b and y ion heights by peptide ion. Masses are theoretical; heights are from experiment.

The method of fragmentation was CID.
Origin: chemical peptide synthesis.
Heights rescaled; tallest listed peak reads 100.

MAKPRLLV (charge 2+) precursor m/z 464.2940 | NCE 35
810.502 = 3 b7
796.540 = 9 y7
725.503 = 16 y6
697.418 = 2 b6
597.408 = 100 y5
500.355 = 2 y4
405.755 = 29 b7²⁺
398.774 = 11 y7²⁺
363.255 = 40 y6²⁺
349.213 = 1 b6²⁺
331.180 = 3 b3
203.085 = 5 b2

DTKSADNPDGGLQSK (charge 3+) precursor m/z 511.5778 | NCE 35
801.410 = 12 y8
732.316 = 56 b7
704.357 = 12 y7
693.810 = 6 b14²⁺
658.826 = 9 y13²⁺
650.294 = 22 b13²⁺
618.273 = 12 b6
589.330 = 53 y6
586.265 = 3 b12²⁺
532.309 = 9 y5
529.723 = 3 b11²⁺
503.246 = 6 b5
501.212 = 16 b10²⁺
475.287 = 6 y4
472.701 = 34 b9²⁺
458.230 = 6 y9²⁺
415.188 = 6 b8²⁺
401.209 = 100 y8²⁺
366.662 = 19 b7²⁺
362.203 = 12 y3
234.145 = 9 y2
217.082 = 6 b2

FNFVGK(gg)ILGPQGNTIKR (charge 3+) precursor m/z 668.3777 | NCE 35
1090.604 = 2 b9
1083.627 = 2 y10
1033.583 = 4 b8
970.543 = 6 y9
928.529 = 5 y16²⁺
920.499 = 6 b7
915.007 = 2 b16²⁺
913.521 = 4 y8
871.507 = 100 y15²⁺
816.469 = 2 y7
807.415 = 2 b6
797.973 = 77 y14²⁺
748.439 = 73 y13²⁺
719.928 = 10 y12²⁺
688.410 = 4 y6
631.389 = 9 y5
598.859 = 17 y11²⁺
565.277 = 1 b5
542.317 = 10 y10²⁺
517.346 = 1 y4
508.255 = 5 b4
485.775 = 29 y9²⁺
457.264 = 11 y8²⁺
409.187 = 16 b3
262.119 = 16 b2